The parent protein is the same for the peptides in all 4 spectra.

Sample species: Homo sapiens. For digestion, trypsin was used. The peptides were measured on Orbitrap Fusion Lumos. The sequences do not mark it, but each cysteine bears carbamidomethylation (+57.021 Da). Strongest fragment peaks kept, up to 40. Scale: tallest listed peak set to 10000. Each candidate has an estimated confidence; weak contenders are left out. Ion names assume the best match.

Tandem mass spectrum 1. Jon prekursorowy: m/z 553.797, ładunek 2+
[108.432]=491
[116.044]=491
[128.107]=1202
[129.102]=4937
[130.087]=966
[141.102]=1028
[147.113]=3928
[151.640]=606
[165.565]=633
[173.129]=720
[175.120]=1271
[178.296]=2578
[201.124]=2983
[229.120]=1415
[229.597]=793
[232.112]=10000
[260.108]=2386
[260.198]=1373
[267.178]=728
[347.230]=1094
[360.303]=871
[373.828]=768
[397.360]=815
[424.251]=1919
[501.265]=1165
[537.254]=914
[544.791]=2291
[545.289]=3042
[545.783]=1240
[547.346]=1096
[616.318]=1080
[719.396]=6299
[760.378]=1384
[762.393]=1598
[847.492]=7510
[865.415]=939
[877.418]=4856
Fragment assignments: [(129.10, "y1-H2O"), (130.09, "y1-NH3"), (147.11, "y1"), (173.13, "int SL-CO"), (201.12, "int SL"), (232.11, "a2"), (260.11, "b2"), (260.20, "y2"), (347.23, "y3"), (424.25, "y8 2+"), (544.79, "p-H2O 2+"), (545.29, "p-NH3 2+"), (547.35, "y5"), (719.40, "y7"), (847.49, "y8")]
Shortlist:
- CVKGDSLSLK - confident

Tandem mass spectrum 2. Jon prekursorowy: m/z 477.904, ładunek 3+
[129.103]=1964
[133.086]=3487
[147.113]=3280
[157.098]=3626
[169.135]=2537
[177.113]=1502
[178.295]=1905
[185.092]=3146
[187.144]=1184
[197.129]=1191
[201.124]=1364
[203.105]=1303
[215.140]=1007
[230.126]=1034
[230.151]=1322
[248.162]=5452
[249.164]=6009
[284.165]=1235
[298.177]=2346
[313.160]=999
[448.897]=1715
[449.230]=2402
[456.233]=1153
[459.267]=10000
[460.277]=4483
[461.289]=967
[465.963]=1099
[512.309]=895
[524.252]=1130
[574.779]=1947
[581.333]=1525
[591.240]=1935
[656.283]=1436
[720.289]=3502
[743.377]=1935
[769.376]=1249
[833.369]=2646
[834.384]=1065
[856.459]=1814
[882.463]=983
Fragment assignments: [(129.10, "y1-H2O"), (147.11, "y1"), (157.10, "a2"), (185.09, "b2"), (284.17, "b3"), (298.18, "int PVT"), (448.90, "y11 3+"), (449.23, "y11 3+ isotope"), (512.31, "int PVTTL"), (524.25, "y8 2+"), (574.78, "y9 2+"), (581.33, "b6-H2O"), (591.24, "y4"), (656.28, "y5-CH4SO"), (720.29, "y5"), (833.37, "y6")]
Shortlist:
- SPVTTLLECM[+15.9949]HK - confident

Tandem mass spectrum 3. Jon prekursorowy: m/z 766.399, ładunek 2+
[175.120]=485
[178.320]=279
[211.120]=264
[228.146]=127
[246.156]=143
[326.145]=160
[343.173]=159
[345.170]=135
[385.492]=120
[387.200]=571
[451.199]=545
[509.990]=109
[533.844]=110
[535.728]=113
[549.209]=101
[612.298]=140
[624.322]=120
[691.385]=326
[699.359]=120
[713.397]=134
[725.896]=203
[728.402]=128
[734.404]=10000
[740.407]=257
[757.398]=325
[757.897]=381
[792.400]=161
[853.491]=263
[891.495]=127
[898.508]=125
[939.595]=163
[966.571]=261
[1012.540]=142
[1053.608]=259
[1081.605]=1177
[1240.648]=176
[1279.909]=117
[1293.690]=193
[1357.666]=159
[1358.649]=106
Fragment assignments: [(175.12, "y1"), (211.12, "b2-NH3"), (228.15, "b2"), (326.15, "b3-NH3"), (343.17, "b3"), (387.20, "y3-CH4SO"), (451.20, "y3"), (734.40, "p-CH4SO 2+"), (740.41, "b7"), (757.40, "p-H2O 2+"), (757.90, "p-H2O 2+ isotope"), (792.40, "y6"), (853.49, "b8"), (898.51, "y8-CH4SO"), (966.57, "b9"), (1012.54, "y9-CH4SO"), (1053.61, "a10"), (1081.61, "b10"), (1293.69, "b12-CH4SO")]
Shortlist:
- ARDINAVLIDM[+15.9949]ER - confident

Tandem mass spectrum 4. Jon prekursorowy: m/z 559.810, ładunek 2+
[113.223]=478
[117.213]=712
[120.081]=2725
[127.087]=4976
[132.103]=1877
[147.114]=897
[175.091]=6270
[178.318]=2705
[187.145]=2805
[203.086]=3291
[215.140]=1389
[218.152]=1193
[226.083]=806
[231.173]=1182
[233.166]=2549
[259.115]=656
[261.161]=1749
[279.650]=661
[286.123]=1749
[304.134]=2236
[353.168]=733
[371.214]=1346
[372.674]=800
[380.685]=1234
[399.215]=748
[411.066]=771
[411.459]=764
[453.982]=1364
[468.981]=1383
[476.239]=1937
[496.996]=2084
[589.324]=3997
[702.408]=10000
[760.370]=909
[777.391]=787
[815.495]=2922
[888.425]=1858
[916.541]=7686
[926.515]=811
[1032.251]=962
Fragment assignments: [(147.11, "y1"), (175.09, "a2"), (187.15, "int TI-CO"), (203.09, "b2"), (215.14, "int TI"), (218.15, "y2"), (286.12, "b3-H2O"), (304.13, "b3"), (476.24, "y4"), (589.32, "y5"), (702.41, "y6"), (815.50, "y7"), (916.54, "y8")]
Shortlist:
- AMTILLEEAK - confident

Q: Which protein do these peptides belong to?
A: Double-stranded RNA-specific adenosine deaminase (ADAR, P55265).

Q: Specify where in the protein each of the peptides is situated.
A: ARDINAVLIDMER (327-339), AMTILLEEAK (565-574), SPVTTLLECMHK (614-625), CVKGDSLSLK (893-902).

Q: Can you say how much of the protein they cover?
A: Out of 1226 residues, 45; that is 4%.